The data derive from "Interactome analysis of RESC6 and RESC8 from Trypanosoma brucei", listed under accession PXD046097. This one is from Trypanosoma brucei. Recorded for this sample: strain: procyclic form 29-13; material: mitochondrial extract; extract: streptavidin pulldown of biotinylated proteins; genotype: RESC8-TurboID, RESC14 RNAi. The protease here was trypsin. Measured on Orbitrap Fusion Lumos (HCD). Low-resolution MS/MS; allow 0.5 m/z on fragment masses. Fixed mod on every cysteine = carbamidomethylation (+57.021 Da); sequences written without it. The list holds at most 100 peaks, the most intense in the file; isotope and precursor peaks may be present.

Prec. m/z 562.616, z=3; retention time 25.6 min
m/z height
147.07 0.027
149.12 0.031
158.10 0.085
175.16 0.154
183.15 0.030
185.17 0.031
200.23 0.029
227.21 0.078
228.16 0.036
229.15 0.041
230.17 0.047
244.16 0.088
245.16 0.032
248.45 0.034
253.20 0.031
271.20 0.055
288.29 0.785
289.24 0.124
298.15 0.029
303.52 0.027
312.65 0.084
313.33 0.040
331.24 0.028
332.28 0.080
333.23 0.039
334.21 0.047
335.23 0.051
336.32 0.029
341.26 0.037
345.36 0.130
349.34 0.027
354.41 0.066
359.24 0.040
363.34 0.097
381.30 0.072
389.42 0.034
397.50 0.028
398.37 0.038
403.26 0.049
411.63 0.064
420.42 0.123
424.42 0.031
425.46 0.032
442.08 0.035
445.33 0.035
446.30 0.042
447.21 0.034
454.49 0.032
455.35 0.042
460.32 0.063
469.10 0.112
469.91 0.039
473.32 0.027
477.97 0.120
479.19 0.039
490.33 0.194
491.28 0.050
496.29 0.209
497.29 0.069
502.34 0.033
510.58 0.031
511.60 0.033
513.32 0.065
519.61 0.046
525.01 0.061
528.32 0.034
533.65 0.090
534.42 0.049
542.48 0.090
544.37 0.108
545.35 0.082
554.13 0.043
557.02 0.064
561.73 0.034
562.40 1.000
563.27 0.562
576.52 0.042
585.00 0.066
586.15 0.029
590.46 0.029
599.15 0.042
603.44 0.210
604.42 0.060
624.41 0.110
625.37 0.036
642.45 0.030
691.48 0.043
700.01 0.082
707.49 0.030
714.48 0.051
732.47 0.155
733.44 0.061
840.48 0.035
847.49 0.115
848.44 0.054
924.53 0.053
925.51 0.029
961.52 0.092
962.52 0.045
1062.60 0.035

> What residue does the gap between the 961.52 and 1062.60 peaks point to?
They sit 101.08 apart, and that matches threonine (T) (residue mass 101.05).

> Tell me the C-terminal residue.
Arginine, written R.

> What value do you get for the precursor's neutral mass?
In daltons, 1684.826, from (m/z − 1.00728) × 3.

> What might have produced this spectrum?
SRHDKTNDELSDLR
Match confidence: very strong, 99%

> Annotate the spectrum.
175.16 [y1], 227.21 [b2-NH3], 244.16 [b2], 271.20 [y2-NH3], 288.29 [y2], 312.65 [b5 2+], 363.34 [b6 2+ or b3-H2O], 381.30 [b3], 403.26 [y3], 420.42 [b7 2+], 424.42 [y7 2+], 477.97 [b8 2+], 490.33 [y4], 491.28 [y4 isotope], 496.29 [b4], 497.29 [b4 isotope], 542.48 [b9 2+], 557.02 [p-H2O 3+], 603.44 [y5], 604.42 [y5 isotope], 624.41 [b5], 625.37 [b5 isotope], 642.45 [b11 2+], 700.01 [b12 2+], 714.48 [y6-H2O], 732.47 [y6], 733.44 [y6 isotope], 847.49 [y7], 848.44 [y7 isotope], 961.52 [y8], 962.52 [y8 isotope], 1062.60 [y9]

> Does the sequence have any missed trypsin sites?
Cleavage was missed after R2 and K5, for a total of 2.